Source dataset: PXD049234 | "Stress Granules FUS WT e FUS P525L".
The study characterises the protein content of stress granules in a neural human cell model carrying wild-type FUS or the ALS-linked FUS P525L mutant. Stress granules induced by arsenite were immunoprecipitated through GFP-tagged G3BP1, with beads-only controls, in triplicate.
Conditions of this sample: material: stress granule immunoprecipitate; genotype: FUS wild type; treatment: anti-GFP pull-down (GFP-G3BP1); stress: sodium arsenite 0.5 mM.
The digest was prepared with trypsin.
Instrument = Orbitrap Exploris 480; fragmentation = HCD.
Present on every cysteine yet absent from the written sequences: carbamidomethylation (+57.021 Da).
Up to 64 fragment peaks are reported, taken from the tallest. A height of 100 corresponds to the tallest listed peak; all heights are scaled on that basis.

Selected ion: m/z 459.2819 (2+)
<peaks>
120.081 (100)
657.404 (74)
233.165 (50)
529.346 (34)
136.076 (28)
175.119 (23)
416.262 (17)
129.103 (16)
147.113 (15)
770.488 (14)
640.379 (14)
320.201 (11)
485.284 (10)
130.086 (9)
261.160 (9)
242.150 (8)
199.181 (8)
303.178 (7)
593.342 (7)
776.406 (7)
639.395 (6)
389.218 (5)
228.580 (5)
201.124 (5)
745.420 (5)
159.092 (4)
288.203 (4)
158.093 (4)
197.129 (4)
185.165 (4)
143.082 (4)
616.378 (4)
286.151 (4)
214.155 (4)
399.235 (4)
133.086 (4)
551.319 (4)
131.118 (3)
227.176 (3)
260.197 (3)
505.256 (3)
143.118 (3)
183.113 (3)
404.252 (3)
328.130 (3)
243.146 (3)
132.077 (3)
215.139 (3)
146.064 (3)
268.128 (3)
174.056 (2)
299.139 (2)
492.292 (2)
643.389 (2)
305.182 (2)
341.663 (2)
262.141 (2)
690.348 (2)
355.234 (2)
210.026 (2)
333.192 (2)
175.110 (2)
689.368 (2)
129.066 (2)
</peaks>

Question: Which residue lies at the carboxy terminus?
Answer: Arginine, symbol R.

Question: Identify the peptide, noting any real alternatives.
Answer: FLQILQR (prob. 0.99)

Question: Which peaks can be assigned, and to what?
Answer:
mz,ion
175.119,y1
303.178,y2
416.262,y3
529.346,y4
657.404,y5
770.488,y6
261.160,b2
389.218,b3
158.093,y1-17
286.151,y2-17
399.235,y3-17
640.379,y5-17
243.146,b2-18
233.165,a2
199.181,int IL-28
214.155,int LQ-28
227.176,int IL
242.150,int LQ
355.234,int LQI
120.081,Imm-F

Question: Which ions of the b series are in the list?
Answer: b2 and b3.

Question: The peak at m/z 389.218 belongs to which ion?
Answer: m/z 389.218 represents b3, namely the first 3 residues (FLQ), charge 1+.

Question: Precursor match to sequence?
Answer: Referenced to the computed m/z of 459.2820, the error is -0.2 ppm.

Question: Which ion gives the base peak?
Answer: The m/z 120.081 peak is Imm-F, meaning the immonium ion of phenylalanine.